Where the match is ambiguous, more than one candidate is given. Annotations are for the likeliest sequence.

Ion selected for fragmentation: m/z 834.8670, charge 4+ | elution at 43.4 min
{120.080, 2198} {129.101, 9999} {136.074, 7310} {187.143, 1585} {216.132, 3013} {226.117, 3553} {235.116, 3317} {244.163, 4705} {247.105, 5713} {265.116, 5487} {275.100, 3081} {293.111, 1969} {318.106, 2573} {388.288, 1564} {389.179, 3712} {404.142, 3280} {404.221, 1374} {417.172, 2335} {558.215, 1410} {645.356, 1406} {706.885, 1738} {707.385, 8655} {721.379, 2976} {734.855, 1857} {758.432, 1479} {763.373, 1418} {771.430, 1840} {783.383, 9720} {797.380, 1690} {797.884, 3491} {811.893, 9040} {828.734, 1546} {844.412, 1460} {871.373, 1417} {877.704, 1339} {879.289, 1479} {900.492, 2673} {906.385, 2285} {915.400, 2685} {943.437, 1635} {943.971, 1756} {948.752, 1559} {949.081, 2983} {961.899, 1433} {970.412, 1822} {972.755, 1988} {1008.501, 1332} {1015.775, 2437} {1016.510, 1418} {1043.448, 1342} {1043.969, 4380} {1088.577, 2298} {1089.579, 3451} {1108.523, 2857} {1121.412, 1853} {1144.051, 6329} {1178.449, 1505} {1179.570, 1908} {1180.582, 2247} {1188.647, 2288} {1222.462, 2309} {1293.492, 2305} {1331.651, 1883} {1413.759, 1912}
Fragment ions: imm(F) = 120.080 | y(1)-H2O+ = 129.101 | imm(Y) = 136.074 | a(2)+ = 265.116 | b(2)-H2O+ = 275.100 | b(2)+ = 293.111 | y(3)+ = 388.288 | b(3)-H2O+ = 404.142 | y(12)++ = 763.373 | y(13)++ = 811.893 | y(23)+++ = 948.752 | y(23)+++ isotope = 949.081 | y(11)+ = 1331.651
Call: EYEATLEEC[Carbamidomethyl]C[Carbamidomethyl]AKDDPH[Carbamidomethyl]AC[Carbamidomethyl]YSTVFDKLK
Probability: 0.10
Also possible: EYEATLEEC[Carbamidomethyl]C[Carbamidomethyl]AKD[Carbamidomethyl]DPHAC[Carbamidomethyl]YSTVFDKLK 0.05; EYEATLEEC[Carbamidomethyl]C[Carbamidomethyl]AKDD[Carbamidomethyl]PHAC[Carbamidomethyl]YSTVFDKLK 0.05; EYEATLE[Carbamidomethyl]EC[Carbamidomethyl]C[Carbamidomethyl]AKDDPHAC[Carbamidomethyl]YSTVFDKLK 0.05

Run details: Source organism: Mus musculus. Sample details: material: keratinocytes; genotype: Cre-inducible TurboID-MAP3K1 transgenic. Proteolysis was carried out with trypsin. Recorded with HCD fragmentation (instrument: Orbitrap Eclipse).